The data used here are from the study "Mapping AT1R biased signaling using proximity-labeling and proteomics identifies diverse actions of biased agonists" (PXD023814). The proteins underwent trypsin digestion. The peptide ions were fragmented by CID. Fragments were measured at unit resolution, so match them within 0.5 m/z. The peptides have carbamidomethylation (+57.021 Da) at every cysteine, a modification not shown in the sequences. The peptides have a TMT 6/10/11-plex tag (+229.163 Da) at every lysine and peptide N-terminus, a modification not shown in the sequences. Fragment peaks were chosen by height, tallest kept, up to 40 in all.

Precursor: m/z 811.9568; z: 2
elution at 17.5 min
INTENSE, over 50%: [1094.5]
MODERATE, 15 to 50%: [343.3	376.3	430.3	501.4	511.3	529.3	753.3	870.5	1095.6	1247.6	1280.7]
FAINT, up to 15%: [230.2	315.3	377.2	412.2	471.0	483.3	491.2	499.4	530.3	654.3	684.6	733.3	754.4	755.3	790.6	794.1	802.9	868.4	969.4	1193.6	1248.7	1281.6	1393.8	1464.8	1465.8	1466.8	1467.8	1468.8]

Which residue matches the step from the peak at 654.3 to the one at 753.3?
Measured gap 99.0 versus residue mass 99.1: a match to valine (V).

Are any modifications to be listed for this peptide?
None.

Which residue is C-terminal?
Lysine, K.

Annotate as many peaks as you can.
- 376.3: y1 +K
- 491.2: y2 +D
- 654.3: y3 +Y
- 753.3: y4 +V
- 868.4: y5 +D
- 499.4: y6++ +E
- 1094.5: y7 +P
- 1193.6: y8 +V
- 1280.7: y9 +S
- 343.3: b1 +I
- 430.3: b2 +S
- 529.3: b3 +V
- 870.5: b6 +PED
- 969.4: b7 +V
- 1247.6: b9 +YD
- 412.2: b2-H2O
- 511.3: b3-H2O
- 315.3: a1
- 501.4: a3
- 802.9: parent-H2O++
- 377.2: y1 isotope
- 530.3: b3 isotope
- 754.4: y4 isotope
- 1095.6: y7 isotope
- 1248.7: b9 isotope
- 1281.6: y9 isotope

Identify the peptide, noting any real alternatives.
ISVPEDVYDK, 99%

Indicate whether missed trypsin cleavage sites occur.
Zero.

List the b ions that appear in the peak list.
b1, b2, b3, b6, b7 and b9.